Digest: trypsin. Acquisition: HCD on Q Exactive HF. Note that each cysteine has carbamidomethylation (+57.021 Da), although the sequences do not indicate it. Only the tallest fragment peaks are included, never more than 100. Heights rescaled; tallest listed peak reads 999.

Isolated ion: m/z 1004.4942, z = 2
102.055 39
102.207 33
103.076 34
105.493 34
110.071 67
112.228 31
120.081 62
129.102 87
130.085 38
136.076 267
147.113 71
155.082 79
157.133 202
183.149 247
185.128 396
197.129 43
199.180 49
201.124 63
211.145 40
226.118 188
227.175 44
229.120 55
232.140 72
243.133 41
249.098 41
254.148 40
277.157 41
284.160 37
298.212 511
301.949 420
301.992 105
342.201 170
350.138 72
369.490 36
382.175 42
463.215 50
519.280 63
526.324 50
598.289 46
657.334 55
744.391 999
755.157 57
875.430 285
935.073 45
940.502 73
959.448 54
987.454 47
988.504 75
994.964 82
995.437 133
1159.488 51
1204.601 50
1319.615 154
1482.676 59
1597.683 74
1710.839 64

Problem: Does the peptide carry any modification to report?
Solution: No, none to report.

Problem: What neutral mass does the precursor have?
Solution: The neutral mass is 2006.974 Da, from (m/z − 1.00728) × 2.

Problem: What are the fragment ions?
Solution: y1 +K = 147.113, y5 = 519.280, y7 +PQ = 744.391, y8 +M = 875.430, y9 +L = 988.504, y11 +DT = 1204.601, y12 +D = 1319.615, y13 +Y = 1482.676, y14 +D = 1597.683, b2 +AI = 185.128, b3 +L = 298.212, b5 +LD = 526.324, y1-H2O = 129.102, y1-NH3 = 130.085, a2 = 157.133, int IL-CO = 199.180, int SI = 201.124, int PQ = 226.118, int IL = 227.175, int LD = 229.120, int LLD = 342.201, immonium Y = 136.076

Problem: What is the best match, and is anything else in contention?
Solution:
#1 AILLDYDDTLMPQGSIDK	probable, 90%

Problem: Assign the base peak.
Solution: m/z 744.391 is due to y7, that is, the last 7 residues (PQGSIDK), charge 1+.

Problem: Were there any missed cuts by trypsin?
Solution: The peptide contains none.